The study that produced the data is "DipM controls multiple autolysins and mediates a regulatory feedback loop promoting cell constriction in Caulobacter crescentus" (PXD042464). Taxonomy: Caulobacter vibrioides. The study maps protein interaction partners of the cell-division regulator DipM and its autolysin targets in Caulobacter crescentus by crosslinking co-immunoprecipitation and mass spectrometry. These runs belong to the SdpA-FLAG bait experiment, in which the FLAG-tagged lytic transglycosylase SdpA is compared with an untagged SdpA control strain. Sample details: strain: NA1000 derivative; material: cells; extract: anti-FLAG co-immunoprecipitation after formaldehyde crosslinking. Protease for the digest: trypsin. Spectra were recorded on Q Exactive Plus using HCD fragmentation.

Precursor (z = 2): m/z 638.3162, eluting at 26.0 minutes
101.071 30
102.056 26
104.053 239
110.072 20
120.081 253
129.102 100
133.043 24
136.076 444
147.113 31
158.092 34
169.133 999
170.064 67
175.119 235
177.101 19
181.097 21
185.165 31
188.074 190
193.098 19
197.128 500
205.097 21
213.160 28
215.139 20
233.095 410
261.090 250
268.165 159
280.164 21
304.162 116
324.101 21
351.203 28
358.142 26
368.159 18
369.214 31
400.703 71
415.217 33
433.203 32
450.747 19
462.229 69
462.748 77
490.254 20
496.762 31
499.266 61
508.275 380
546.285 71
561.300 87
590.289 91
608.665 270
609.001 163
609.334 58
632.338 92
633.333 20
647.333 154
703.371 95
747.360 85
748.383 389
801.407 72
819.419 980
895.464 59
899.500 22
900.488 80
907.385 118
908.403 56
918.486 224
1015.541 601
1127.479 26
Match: MEPVATTIEER, 99%
Modified residues: none
Elemental formula: C53H90N14O20S
Mass error: +0.2 ppm
Matched intensity: 67%
Bonds covered: 9 of 10
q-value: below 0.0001
Source protein: ABC transporter ATP-binding protein (CCNA_01769, A0A0H3C913)
Location: 282-292
Order not fixed by the main ion series: M1-E2
Fragment assignments: [(102.056, "Imm-E"), (104.053, "Imm-M"), (158.092, "y1-NH3"), (169.133, "PV-CO internal"), (175.119, "y1"), (197.128, "PV internal"), (215.139, "TI internal"), (233.095, "a2"), (261.090, "b2"), (268.165, "PVA internal"), (304.162, "y2"), (358.142, "b3"), (369.214, "PVAT internal"), (433.203, "y3"), (450.747, "y8-H2O(2+)"), (499.266, "y9-H2O(2+)"), (508.275, "y9(2+)"), (546.285, "y4"), (647.333, "y5"), (748.383, "y6"), (801.407, "y7-H2O"), (819.419, "y7"), (918.486, "y8"), (1015.541, "y9")]
Probable co-eluting peptide: FGYC(cam)DAVEASR/2 at m/z 637.78, with b2 205.097, b3 368.159, y4 462.229, y5 561.300, y6 632.338, y7 747.360, y10 1127.479